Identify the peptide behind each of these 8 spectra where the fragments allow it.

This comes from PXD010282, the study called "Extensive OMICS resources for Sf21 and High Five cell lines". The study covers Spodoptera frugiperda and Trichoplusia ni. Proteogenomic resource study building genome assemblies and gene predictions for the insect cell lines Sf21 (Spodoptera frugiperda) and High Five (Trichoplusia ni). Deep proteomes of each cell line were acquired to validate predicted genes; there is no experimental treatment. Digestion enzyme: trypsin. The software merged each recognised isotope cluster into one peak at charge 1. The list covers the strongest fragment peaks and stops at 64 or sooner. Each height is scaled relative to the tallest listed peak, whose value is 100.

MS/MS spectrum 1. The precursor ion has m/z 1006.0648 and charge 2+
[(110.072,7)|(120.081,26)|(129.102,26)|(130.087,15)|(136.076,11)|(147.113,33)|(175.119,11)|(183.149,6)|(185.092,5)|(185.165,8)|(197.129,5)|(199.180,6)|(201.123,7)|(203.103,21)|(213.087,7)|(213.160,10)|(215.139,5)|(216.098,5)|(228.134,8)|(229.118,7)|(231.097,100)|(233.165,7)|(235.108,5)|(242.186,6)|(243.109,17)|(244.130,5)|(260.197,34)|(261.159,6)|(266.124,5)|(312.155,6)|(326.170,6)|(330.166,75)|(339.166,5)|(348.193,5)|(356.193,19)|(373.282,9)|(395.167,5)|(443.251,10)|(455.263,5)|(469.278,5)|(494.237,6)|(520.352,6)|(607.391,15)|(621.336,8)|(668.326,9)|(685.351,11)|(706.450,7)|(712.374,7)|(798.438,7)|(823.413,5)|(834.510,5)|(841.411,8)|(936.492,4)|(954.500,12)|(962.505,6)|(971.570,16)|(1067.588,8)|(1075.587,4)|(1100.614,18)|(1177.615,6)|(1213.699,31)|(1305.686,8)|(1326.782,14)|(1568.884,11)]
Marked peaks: 147.113 (y(1)+), 260.197 (y(2)+), 373.282 (y(3)+), 520.352 (y(4)+), 607.391 (y(5)+), 706.450 (y(6)+), 834.510 (y(7)+), 971.570 (y(8)+), 1100.614 (y(9)+), 1213.699 (y(10)+), 1326.782 (y(11)+), 1568.884 (y(13)+), 231.097 (b(2)+), 330.166 (b(3)+), 443.251 (b(4)+), 685.351 (b(6)+), 798.438 (b(7)+), 1177.615 (b(10)+), 1305.686 (b(11)+), 129.102 (y(1)-H2O+), 130.087 (y(1)-NH3+), 242.186 (y(2)-H2O+), 213.087 (b(2)-H2O+), 312.155 (b(3)-H2O+), 668.326 (b(6)-NH3+), 203.103 (a(2)+), 185.165 (int. VL-CO), 201.123 (int. EV-CO), 213.160 (int. VL), 228.134 (int. LN), 229.118 (int. EV), 233.165 (int. FI-CO), 235.108 (int. SF), 243.109 (int. NQ), 261.159 (int. FI), 266.124 (int. HQ), 348.193 (int. SFI), 356.193 (int. LNQ), 395.167 (int. EHQ), 455.263 (int. VLNQ), 469.278 (int. LNQI), 494.237 (int. EHQV), 110.072 (imm(H)), 120.081 (imm(F))
Match: TEVLNQIIEHQVSFILK
Match probability: 0.75

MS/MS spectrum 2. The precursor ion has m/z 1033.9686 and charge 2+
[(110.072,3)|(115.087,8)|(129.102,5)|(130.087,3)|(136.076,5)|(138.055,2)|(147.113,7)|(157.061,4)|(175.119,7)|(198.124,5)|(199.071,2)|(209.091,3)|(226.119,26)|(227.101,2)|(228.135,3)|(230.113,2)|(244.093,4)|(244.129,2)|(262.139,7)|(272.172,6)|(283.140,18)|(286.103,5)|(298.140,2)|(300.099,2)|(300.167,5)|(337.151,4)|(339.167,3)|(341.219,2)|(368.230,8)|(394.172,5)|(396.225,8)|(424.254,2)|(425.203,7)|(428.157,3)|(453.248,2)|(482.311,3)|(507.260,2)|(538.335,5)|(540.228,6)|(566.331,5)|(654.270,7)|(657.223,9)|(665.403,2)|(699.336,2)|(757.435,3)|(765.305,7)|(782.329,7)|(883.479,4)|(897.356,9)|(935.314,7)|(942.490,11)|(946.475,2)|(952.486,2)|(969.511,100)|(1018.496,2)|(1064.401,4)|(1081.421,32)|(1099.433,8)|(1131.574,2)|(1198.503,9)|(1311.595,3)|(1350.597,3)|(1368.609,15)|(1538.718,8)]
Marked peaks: 147.113 (y(1)+), 262.139 (y(2)+), 425.203 (y(3)+), 540.228 (y(4)+), 654.270 (y(5)+), 782.329 (y(6)+), 897.356 (y(7)+), 1099.433 (y(8)+), 1198.503 (y(9)+), 1311.595 (y(10)+), 1368.609 (y(11)+), 1538.718 (y(13)+), 699.336 (b(7)+), 129.102 (y(1)-H2O+), 130.087 (y(1)-NH3+), 244.129 (y(2)-H2O+), 765.305 (y(6)-NH3+), 1081.421 (y(8)-H2O+), 1350.597 (y(11)-H2O+), 157.061 (b(2)-H2O+), 286.103 (b(3)-H2O+), 228.135 (int. GLG), 283.140 (int. PQG), 341.219 (int. GLGL), 396.225 (int. PQGL), 453.248 (int. PQGLG), 566.331 (int. PQGLGL), 136.076 (imm(Y))
Match: SSEPQGLGLVW[+15.9949]DQNDYDK
Match probability: 0.90
Formula: C89H131N23O34

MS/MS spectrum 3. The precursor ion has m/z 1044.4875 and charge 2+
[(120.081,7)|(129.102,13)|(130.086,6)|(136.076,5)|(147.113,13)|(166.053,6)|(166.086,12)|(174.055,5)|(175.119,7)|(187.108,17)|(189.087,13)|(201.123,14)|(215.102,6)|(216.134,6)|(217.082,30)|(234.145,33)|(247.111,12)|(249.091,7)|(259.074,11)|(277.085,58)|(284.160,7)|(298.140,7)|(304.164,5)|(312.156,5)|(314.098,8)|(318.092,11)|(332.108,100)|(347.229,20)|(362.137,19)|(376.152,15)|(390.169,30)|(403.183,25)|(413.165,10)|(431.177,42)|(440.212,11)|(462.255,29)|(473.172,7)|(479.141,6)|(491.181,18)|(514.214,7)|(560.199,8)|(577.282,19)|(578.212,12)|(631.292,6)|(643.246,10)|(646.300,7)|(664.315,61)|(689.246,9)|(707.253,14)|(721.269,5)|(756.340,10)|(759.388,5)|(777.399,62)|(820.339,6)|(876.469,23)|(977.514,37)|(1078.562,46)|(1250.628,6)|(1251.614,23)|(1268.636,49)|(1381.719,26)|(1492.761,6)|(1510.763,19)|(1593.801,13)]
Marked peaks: 147.113 (y(1)+), 234.145 (y(2)+), 347.229 (y(3)+), 462.255 (y(4)+), 577.282 (y(5)+), 664.315 (y(6)+), 777.399 (y(7)+), 876.469 (y(8)+), 977.514 (y(9)+), 1078.562 (y(10)+), 1268.636 (y(11)+), 1381.719 (y(12)+), 1510.763 (y(13)+), 217.082 (b(2)+), 332.108 (b(3)+), 431.177 (b(4)+), 578.212 (b(5)+), 707.253 (b(6)+), 820.339 (b(7)+), 129.102 (y(1)-H2O+), 130.086 (y(1)-NH3+), 216.134 (y(2)-H2O+), 646.300 (y(6)-H2O+), 759.388 (y(7)-H2O+), 1250.628 (y(11)-H2O+), 1251.614 (y(11)-NH3+), 1492.761 (y(13)-H2O+), 1593.801 (y(14)-CH4SO+), 314.098 (b(3)-H2O+), 413.165 (b(4)-H2O+), 514.214 (b(5)-CH4SO+), 560.199 (b(5)-H2O+), 689.246 (b(6)-H2O+), 756.340 (b(7)-CH4SO+), 189.087 (a(2)+), 403.183 (a(4)+), 187.108 (int. DV-CO), 201.123 (int. TV), 215.102 (int. DV), 247.111 (int. VM[+15.9949]), 249.091 (int. M[+15.9949]E-CO), 259.074 (int. M[+15.9949]E-H2O), 277.085 (int. M[+15.9949]E), 304.164 (int. LW[+3.9949]), 318.092 (int. SDD), 362.137 (int. DVM[+15.9949]), 376.152 (int. VM[+15.9949]E), 390.169 (int. M[+15.9949]EL), 491.181 (int. EDVM[+15.9949])
Match: SEDVM[+15.9949]ELW[+3.9949]TTVLSDDLSK
Match probability: 0.90
Formula: C88H142N20O36S
Protein match: ER membrane protein complex subunit 2 (LOC118269694, A0A9R0D5U7)

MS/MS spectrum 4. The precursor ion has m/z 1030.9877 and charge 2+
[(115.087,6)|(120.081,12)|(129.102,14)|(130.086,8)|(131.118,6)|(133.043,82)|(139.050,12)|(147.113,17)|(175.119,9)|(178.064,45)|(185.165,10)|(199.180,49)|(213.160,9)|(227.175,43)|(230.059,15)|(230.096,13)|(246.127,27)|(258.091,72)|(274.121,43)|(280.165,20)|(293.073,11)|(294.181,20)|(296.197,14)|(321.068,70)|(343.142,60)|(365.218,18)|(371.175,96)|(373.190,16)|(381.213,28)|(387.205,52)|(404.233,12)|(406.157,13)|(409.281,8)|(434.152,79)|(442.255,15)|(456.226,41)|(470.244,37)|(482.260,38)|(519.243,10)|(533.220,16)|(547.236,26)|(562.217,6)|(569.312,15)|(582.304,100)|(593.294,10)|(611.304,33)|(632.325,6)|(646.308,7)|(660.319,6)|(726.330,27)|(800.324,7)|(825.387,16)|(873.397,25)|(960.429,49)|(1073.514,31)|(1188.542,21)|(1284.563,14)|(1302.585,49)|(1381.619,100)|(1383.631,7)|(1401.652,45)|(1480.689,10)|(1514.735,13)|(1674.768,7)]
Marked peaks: 147.113 (y(1)+), 294.181 (y(2)+), 381.213 (y(3)+), 482.260 (y(4)+), 611.304 (y(5)+), 726.330 (y(6)+), 873.397 (y(7)+), 960.429 (y(8)+), 1073.514 (y(9)+), 1188.542 (y(10)+), 1302.585 (y(11)+), 1401.652 (y(12)+), 1514.735 (y(13)+), 1674.768 (y(14)+), 227.175 (b(2)+), 387.205 (b(3)+), 547.236 (b(4)+), 660.319 (b(5)+), 129.102 (y(1)-H2O+), 130.086 (y(1)-NH3+), 593.294 (y(5)-H2O+), 1284.563 (y(11)-H2O+), 1383.631 (y(12)-H2O+), 199.180 (a(2)+), 519.243 (a(4)+), 632.325 (a(5)+), 373.190 (int. C[+57.0215]IV), 434.152 (int. LC[+57.0215]C[+57.0215]), 533.220 (int. C[+57.0215]C[+57.0215]IV), 120.081 (imm(F)), 133.043 (imm(C(cam)))
Match: ILC[+57.0215]C[+57.0215]IVNDLSFDETSFK
Match probability: 0.99
Formula: C90H141N21O30S2

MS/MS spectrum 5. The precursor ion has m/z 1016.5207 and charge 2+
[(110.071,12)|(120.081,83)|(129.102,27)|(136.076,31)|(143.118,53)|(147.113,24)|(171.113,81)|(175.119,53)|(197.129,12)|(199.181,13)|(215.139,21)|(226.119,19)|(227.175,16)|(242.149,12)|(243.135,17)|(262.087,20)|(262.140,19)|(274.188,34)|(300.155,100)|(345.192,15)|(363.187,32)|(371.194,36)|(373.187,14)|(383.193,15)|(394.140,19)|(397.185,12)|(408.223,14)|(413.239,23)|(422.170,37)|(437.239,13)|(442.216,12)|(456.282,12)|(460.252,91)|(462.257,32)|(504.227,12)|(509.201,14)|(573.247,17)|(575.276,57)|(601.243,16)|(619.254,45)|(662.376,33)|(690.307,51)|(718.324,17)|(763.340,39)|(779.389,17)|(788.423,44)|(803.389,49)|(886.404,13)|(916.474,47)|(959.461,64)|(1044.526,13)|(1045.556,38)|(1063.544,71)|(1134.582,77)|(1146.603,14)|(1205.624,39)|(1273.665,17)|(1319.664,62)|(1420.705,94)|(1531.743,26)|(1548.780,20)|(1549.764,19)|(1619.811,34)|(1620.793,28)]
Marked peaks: 175.119 (y(1)+), 274.188 (y(2)+), 460.252 (y(4)+), 575.276 (y(5)+), 690.307 (y(6)+), 803.389 (y(7)+), 916.474 (y(8)+), 1063.544 (y(9)+), 1134.582 (y(10)+), 1205.624 (y(11)+), 1319.664 (y(12)+), 1420.705 (y(13)+), 1548.780 (y(14)+), 1619.811 (y(15)+), 171.113 (b(2)+), 300.155 (b(3)+), 413.239 (b(4)+), 1531.743 (y(14)-NH3+), 143.118 (a(2)+), 199.181 (int. LL-CO), 215.139 (int. LE-CO), 227.175 (int. LL), 243.135 (int. LE), 120.081 (imm(F))
Match: GLEIAQTNAAFLLDN[+0.9840]GEVR
Match probability: 0.99
Formula: C88H142N24O31

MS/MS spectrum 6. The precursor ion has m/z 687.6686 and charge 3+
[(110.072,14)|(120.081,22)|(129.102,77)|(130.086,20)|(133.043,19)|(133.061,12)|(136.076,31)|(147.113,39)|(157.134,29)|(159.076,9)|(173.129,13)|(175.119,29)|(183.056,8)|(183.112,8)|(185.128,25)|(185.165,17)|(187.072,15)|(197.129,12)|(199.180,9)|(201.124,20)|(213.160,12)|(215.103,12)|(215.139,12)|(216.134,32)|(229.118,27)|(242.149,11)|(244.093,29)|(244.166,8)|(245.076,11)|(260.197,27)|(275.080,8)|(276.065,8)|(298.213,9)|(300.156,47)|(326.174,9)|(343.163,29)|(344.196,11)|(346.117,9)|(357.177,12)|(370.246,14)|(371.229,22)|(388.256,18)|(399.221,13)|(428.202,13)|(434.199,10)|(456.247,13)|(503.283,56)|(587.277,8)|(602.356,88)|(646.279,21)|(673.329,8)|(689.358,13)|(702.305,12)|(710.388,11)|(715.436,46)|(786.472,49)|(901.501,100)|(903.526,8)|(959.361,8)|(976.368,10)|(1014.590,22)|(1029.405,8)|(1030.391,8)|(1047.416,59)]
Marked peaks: 147.113 (y(1)+), 260.197 (y(2)+), 388.256 (y(3)+), 503.283 (y(4)+), 602.356 (y(5)+), 715.436 (y(6)+), 786.472 (y(7)+), 901.501 (y(8)+), 1014.590 (y(9)+), 216.134 (b(2)+), 344.196 (b(3)+), 587.277 (b(6)+), 702.305 (b(7)+), 1047.416 (b(11)+), 129.102 (y(1)-H2O+), 130.086 (y(1)-NH3+), 370.246 (y(3)-H2O+), 371.229 (y(3)-NH3+), 959.361 (b(10)-NH3+), 1029.405 (b(11)-H2O+), 1030.391 (b(11)-NH3+), 157.134 (int. AI-CO), 159.076 (int. AD-CO), 185.128 (int. AI), 185.165 (int. IV-CO), 187.072 (int. AD), 201.124 (int. ID-CO), 213.160 (int. IV), 215.103 (int. VD), 229.118 (int. ID), 242.149 (int. QI), 244.093 (int. QN[+0.9840]), 275.080 (int. C[+57.0215]GG), 276.065 (int. DC[+57.0215]), 300.156 (int. AID), 343.163 (int. VDQ), 346.117 (int. C[+57.0215]GGA), 357.177 (int. DQI), 399.221 (int. DAIV), 456.247 (int. IVDQ), 133.043 (imm(C(cam)))
Match: SKQN[+0.9840]GADC[+57.0215]GGAIDAIVDQIK
Match probability: 0.95
Formula: C84H141N25O33S

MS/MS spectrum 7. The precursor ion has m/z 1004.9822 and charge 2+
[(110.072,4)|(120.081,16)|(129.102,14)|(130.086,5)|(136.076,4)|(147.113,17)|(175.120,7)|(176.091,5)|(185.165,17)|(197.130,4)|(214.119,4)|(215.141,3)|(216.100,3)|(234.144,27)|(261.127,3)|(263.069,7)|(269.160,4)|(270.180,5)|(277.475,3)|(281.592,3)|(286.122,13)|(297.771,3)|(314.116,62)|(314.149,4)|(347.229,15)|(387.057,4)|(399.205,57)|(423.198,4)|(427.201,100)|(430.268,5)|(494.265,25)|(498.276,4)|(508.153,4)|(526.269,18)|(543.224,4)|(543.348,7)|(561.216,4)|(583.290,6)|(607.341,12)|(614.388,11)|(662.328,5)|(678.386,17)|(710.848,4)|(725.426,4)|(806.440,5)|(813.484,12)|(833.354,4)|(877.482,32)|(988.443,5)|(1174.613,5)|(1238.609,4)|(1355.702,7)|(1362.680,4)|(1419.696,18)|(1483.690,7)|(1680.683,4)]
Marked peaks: 147.113 (y(1)+), 234.144 (y(2)+), 347.229 (y(3)+), 678.386 (y(6)+), 806.440 (y(7)+), 877.482 (y(8)+), 1238.609 (y(11)+), 1483.690 (y(14)+), 314.116 (b(3)+), 427.201 (b(4)+), 526.269 (b(5)+), 583.290 (b(6)+), 129.102 (y(1)-H2O+), 130.086 (y(1)-NH3+), 1174.613 (y(11)-CH4SO+), 1362.680 (y(13)-CH4SO+), 1419.696 (y(14)-CH4SO+), 286.122 (a(3)+), 399.205 (a(4)+), 498.276 (a(5)+), 214.119 (int. VGG), 263.069 (int. DM[+15.9949]), 270.180 (int. IVG)
Match: C[+39.9949]AVIVGGMDM[+15.9949]VAQSLMLSK
Match probability: 0.65
Other possibilities: C[+39.9949]AVIVGGM[+15.9949]DMVAQSLMLSK (0.05)
The fragments leave the site open.

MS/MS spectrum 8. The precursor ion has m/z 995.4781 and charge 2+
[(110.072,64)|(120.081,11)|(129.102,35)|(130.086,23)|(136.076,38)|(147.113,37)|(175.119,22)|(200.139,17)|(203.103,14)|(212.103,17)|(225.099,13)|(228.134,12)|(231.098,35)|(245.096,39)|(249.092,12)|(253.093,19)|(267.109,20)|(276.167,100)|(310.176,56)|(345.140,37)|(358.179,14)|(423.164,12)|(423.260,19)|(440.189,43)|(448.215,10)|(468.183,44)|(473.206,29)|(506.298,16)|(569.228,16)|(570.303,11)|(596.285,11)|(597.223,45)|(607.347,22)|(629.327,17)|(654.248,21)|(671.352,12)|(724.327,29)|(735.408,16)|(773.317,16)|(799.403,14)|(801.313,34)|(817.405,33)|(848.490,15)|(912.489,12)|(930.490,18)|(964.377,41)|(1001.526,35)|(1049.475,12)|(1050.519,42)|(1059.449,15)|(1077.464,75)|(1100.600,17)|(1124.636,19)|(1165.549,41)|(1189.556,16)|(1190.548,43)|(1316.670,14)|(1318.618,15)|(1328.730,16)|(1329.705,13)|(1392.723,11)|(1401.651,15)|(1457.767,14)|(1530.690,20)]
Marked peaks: 147.113 (y(1)+), 310.176 (y(2)+), 423.260 (y(3)+), 799.403 (y(6)+), 912.489 (y(7)+), 1392.723 (y(11)+), 468.183 (b(4)+), 597.223 (b(5)+), 654.248 (b(6)+), 801.313 (b(7)+), 964.377 (b(8)+), 1077.464 (b(9)+), 1190.548 (b(10)+), 1318.618 (b(11)+), 129.102 (y(1)-H2O+), 130.086 (y(1)-NH3+), 506.298 (y(4)-CH4SO+), 607.347 (y(5)-CH4SO+), 735.408 (y(6)-CH4SO+), 848.490 (y(7)-CH4SO+), 1124.636 (y(9)-CH4SO+), 1328.730 (y(11)-CH4SO+), 1457.767 (y(12)-CH4SO+), 1059.449 (b(9)-H2O+), 1401.651 (b(12)-H2O+), 440.189 (a(4)+), 569.228 (a(5)+), 773.317 (a(7)+), 1049.475 (a(9)+), 225.099 (int. DH-CO), 249.092 (int. TM[+15.9949]), 253.093 (int. DH), 267.109 (int. HE), 110.072 (imm(H)), 120.081 (imm(F)), 136.076 (imm(Y))
Match: TNDHEGFYLIQTM[+15.9949]LYK with an M+1 precursor
Match probability: 0.99
Formula: C90H133N21O28S